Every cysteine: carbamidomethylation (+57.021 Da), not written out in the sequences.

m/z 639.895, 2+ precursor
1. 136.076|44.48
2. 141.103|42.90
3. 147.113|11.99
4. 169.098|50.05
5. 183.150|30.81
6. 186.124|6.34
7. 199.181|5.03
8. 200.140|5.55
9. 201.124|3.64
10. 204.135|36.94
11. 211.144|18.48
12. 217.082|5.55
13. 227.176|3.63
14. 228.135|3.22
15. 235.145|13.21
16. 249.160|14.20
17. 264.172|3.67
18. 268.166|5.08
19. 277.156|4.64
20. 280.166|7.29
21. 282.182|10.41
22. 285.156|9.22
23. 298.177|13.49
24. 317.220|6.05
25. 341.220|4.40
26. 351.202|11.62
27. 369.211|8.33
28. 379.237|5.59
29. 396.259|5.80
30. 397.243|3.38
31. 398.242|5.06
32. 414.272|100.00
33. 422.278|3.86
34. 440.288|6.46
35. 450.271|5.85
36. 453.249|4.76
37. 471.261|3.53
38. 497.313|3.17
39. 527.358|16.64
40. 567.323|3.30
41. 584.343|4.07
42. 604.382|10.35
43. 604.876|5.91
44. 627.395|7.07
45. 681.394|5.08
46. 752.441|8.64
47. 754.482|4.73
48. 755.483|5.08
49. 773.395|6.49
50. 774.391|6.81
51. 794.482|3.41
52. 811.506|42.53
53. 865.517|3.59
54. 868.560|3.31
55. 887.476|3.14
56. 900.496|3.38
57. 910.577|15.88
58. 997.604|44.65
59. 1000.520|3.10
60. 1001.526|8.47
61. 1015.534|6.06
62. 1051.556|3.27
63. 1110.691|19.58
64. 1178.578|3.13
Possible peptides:
  APLSVGNILPIGK (confidence 0.99)
Formula: C59H103N15O16; Monoisotopic mass: 1277.7707 Da; Intensity explained: 75%; Bonds covered: 11 of 12; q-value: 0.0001; Observed mass: 1277.775 Da; Stretches of unproven order: N7-I8
Annotation:
147.113 y1
204.135 y2
317.220 y3
414.272 y4
527.358 y5
754.482 y7
811.506 y8
910.577 y9
997.604 y10
1110.691 y11
604.382 y12 2+
169.098 b2
282.182 b3
369.211 b4
865.517 b9
186.124 y2-H2O
396.259 y4-H2O
397.243 y4-NH3
794.482 y8-NH3
264.172 b3-H2O
351.202 b4-H2O
450.271 b5-H2O
141.103 a2
341.220 a4
183.150 int. PL-CO
199.181 int. IL-CO
200.140 int. NI-CO
201.124 int. LS
211.144 int. PL
227.176 int. IL
228.135 int. NI
268.166 int. PIG
280.166 int. PLS-H2O
285.156 int. GNI
298.177 int. PLS
398.242 int. GNIL

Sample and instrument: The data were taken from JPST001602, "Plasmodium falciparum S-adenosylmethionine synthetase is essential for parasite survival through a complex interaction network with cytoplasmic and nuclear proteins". Sample conditions: organism: Plasmodium falciparum; strain: NF54; extract: streptavidin pull-down of biotinylated proteins; method: nanoLC-MS/MS Orbitrap Exploris 480 DDA positive mode. Proteolysis: trypsin. The data were collected using HCD fragmentation.